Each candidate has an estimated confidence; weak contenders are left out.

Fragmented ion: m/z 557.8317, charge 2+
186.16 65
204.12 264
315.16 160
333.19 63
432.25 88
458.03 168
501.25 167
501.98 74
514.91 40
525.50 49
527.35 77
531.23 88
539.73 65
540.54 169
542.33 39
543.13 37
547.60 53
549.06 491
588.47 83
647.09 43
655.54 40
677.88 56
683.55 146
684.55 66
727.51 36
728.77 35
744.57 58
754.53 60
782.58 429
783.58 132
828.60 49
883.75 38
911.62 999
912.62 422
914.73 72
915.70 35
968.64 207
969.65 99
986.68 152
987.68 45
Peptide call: LSAVRGVVEGK
How sure: very strong
Bonds covered: 9 of 10; Protein: Amidophosphoribosyltransferase (purF, P00497); Residues: 340-350; Organism: Bacillus subtilis; Observed mass: 1113.649 Da; Residues the ladder does not order: A3-V4
Fragment ions:
ion	m/z
y(2)	204.12
y(3)	333.19
y(4)	432.25
y(5)	531.23
y(6)	588.47
y(7)	744.57
y(9)	914.73
y(9)++	458.03
y(10)++	501.25
b(5)	527.35
b(7)	683.55
b(8)	782.58
b(9)	911.62
b(10)	968.64
y(2)-H2O	186.16
y(3)-H2O	315.16
y(7)-NH3	727.51
a(7)	655.54
a(8)	754.53
precursor-H2O++	549.06
b(7) isotope	684.55
b(8) isotope	783.58
b(9) isotope	912.62
y(9) isotope	915.70
b(10) isotope	969.65

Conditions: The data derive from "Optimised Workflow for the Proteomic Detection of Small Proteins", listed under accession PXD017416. Species sampled: Bacillus subtilis subsp. subtilis str. 168. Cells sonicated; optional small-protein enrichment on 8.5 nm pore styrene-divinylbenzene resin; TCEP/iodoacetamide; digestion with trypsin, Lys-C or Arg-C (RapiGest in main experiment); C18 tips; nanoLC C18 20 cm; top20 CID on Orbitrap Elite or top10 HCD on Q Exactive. Conditions of this sample: strain: 168 trp+; material: cells (intracellular proteins); extract: Lys-C digest; method: LTQ Orbitrap Elite, CID. Proteolysis: trypsin. Fragmentation = CID. Fragment m/z values are accurate only to about 0.5.